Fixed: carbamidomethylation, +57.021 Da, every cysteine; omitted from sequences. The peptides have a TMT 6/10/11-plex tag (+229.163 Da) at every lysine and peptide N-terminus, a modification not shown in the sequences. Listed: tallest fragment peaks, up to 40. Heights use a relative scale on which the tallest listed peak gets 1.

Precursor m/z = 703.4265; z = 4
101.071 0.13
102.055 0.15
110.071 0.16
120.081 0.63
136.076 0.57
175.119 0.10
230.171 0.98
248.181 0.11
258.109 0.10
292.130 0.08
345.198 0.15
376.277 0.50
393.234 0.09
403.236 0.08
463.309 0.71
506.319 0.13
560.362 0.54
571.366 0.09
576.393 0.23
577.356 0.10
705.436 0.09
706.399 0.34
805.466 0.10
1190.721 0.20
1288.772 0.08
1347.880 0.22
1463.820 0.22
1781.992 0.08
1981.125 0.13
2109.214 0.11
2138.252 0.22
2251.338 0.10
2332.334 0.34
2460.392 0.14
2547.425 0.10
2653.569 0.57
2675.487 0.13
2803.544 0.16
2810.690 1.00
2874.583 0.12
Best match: DLLFKDSADGFLKIPSK [0.99]
Mods: only the fixed ones
Elemental formula: C120[13C]16H220N24[15N]4O34
Calculated mass: 2809.6765 Da
Precursor error: +0.1 ppm
Protein: Serotransferrin (TF, Q29443)
Neutral mass: 2809.677 Da
Stretches of unproven order: F4-D6, S7-D9, G10-K13
Fragment matches:
2810.690 → prec
230.171 → cleaved tag
463.309 → y2
120.081 → immonium F
560.362 → y3
376.277 → y1
1347.880 → y8
1463.820 → b9
2138.252 → b13
1190.721 → b6
345.198 → b1
2251.338 → b14
571.366 → b3

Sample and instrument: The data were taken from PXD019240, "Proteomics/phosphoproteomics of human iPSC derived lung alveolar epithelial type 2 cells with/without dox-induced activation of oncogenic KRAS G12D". The specimen is from Homo sapiens. Recorded for this sample: strain: iPSC line with NKX2-1 GFP and SFTPC tdTomato reporters; material: iPSC-derived alveolar epithelial type 2 cells; genotype: doxycycline-inducible KRAS G12D in AAVS1; extract: whole proteome; tmt mix: doxycycline vs vehicle. The digestion used trypsin. Analysis was carried out on Q Exactive HF-X. The peak lists were processed by MaxQuant, which moves fragments of known charge to their 1+ m/z.